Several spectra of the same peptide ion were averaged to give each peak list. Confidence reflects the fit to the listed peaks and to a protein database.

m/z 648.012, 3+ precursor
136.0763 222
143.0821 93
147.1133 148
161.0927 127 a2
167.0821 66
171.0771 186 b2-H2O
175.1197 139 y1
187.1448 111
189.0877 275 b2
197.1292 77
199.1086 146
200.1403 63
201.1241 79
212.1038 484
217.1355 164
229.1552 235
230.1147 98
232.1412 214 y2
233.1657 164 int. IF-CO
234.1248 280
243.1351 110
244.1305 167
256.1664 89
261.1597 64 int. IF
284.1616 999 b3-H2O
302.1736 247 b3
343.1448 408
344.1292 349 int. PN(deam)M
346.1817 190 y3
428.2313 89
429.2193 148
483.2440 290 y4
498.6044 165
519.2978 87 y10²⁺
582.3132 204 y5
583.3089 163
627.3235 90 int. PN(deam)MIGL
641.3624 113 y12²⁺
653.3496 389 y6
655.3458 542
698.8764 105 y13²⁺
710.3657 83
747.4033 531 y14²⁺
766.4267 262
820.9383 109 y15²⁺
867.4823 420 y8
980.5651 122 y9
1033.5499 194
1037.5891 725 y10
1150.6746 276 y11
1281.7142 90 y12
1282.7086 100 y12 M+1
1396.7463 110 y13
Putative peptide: STIFPN(deam)MIGLTIAVHNGR
Match confidence: 99%
Other candidates: none
Explained intensity: 59%
From protein: Small ribosomal subunit protein uS19 (rpsS, P0A7U3)
Taxon: Escherichia coli

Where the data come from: In terms of species, the sample is from Escherichia coli. MS2 fragmentation method: HCD.